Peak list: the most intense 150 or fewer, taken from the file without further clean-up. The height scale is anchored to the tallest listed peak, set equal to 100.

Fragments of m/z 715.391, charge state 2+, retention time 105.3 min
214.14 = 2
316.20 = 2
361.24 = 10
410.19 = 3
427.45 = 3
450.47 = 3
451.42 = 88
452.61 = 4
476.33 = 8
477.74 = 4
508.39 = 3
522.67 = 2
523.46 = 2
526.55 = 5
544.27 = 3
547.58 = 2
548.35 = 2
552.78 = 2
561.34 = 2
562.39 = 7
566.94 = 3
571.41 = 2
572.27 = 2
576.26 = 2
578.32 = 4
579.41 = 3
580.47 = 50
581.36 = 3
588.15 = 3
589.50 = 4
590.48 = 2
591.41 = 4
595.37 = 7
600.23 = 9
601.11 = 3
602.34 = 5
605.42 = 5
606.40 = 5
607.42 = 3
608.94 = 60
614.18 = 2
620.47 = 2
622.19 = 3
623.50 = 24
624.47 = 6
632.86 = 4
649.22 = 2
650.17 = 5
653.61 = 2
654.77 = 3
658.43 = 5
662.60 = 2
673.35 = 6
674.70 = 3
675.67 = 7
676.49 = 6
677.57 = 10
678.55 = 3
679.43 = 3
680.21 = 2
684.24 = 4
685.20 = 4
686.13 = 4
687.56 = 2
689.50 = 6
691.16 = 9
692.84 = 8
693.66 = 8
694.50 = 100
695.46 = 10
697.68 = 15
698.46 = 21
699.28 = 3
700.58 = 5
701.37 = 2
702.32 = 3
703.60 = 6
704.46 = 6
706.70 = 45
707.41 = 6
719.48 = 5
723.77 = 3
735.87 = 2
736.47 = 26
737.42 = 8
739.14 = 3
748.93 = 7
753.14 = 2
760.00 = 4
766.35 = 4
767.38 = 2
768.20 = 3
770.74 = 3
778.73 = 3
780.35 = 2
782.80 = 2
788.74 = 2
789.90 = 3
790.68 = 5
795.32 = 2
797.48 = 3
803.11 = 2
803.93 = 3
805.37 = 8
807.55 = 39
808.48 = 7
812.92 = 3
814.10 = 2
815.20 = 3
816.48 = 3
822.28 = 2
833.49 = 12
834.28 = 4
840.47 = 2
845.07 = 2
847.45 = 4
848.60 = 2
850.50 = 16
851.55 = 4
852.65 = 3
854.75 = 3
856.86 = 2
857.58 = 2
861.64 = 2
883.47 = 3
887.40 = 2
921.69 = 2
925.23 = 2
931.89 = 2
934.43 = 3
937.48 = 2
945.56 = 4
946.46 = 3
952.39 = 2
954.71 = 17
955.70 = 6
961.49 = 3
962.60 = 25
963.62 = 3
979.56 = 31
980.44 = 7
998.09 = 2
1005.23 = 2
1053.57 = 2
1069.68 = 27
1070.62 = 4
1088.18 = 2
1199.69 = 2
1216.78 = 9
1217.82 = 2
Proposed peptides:
1) NVFDFLNEK[+304.2071]	0.99
PTMs: a TMTpro tag on K9; Molecular formula: C60[13C]7H101N13[15N]2O19; Calculated monoisotopic mass: 1428.7574 Da; Matched intensity: 61%; Backbone bonds with an ion: 7 of 8; From protein: Zinc finger CCCH-type with G patch domain-containing protein (ZGPAT, Q8N5A5); Residues: 413-421
Fragment assignments: 214.14: b2, 361.24: b3, 451.42: y1, 452.61: y1 13C, 476.33: b4, 580.47: y2, 581.36: y2 13C, 608.94: y7 2+, 623.50: b5, 624.47: b5 13C, 677.57: y3-NH3, 678.55: y3-NH3 13C, 694.50: y3, 695.46: y3 13C, 706.70: p-H2O 2+, 719.48: b6-NH3, 736.47: b6, 737.42: b6 13C, 807.55: y4, 808.48: y4 13C, 833.49: b7-NH3, 850.50: b7, 851.55: b7 13C, 954.71: y5, 955.70: y5 13C, 962.60: b8-NH3, 963.62: b8-NH3 13C, 979.56: b8, 980.44: b8 13C, 1069.68: y6, 1070.62: y6 13C, 1199.69: y7-NH3, 1216.78: y7, 1217.82: y7 13C

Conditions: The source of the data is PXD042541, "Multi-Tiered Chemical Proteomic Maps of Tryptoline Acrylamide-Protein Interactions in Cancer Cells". Sample: Homo sapiens. Experimental condition: strain: Ramos; material: cells. Digestion protease: trypsin. Fragmented using CID. Expect fragment mass errors of up to 0.5 m/z.